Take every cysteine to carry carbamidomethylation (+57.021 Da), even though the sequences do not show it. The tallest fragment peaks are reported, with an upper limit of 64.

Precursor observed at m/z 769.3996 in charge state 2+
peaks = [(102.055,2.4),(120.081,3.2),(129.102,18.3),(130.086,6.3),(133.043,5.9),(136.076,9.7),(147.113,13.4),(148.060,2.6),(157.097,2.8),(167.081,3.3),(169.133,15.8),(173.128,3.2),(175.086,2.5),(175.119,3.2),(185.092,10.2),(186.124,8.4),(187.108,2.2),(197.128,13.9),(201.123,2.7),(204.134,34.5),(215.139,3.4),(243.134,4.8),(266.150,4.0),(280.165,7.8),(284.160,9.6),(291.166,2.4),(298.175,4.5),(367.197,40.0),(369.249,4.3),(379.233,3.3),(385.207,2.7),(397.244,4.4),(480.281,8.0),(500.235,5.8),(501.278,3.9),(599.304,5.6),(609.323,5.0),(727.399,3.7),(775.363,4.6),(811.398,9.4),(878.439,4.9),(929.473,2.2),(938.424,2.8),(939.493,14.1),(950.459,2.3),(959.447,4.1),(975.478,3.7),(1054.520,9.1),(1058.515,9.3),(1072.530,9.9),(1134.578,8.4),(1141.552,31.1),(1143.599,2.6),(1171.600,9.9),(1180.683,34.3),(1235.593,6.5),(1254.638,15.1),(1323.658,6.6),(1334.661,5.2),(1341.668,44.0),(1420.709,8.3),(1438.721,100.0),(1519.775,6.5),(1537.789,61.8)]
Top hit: VPSLSDKW[Oxidation]EIYGK
Probability correct: 90%
PTMs: oxidation on W8
Molecular formula: C71H108N16O22
Error: +1.5 ppm
Share of listed intensity explained: 84%
Bonds covered: 12 of 12
Residues the ladder does not order: none
Assignments:
1438.721,y12
1537.789,precursor
1341.668,y11
367.197,y3
204.134,y2
1141.552,y9
129.102,y1-H2O
169.133,a2
1254.638,y10
939.493,y7
197.128,b2
147.113,y1
185.092,PS internal
1171.600,b10
136.076,imm Y
284.160,b3
811.398,y6
1058.515,b9
1054.520,y8
186.124,y2-H2O
1420.709,y12-H2O
480.281,y4
280.165,PSL-H2O internal
1323.658,y11-H2O
130.086,y1-NH3
500.235,PSLSD internal
599.304,b6
1334.661,b11
609.323,y5
243.134,EI internal
298.175,PSL internal
397.244,b4
369.249,a4
266.150,b3-H2O
727.399,b7
215.139,EI-CO internal
379.233,b4-H2O
167.081,PS-H2O internal
173.128,SL-CO internal
157.097,PS-CO internal
385.207,PSLS internal
201.123,SL internal
1143.599,a10
102.055,imm E
929.473,b8
187.108,y2-NH3

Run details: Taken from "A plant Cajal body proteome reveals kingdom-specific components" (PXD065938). Species: Nicotiana benthamiana. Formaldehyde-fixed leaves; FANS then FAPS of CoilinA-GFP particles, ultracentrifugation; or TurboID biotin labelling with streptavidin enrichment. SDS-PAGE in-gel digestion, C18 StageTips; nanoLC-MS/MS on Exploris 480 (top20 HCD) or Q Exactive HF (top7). Recorded for this sample: material: leaf; extract: streptavidin-enriched biotinylated proteins; treatment: biotin labelling; method: Q Exactive HF, top7; pooled peak list. Protein digestion was performed with trypsin. The software merged each recognised isotope cluster into one peak at charge 1.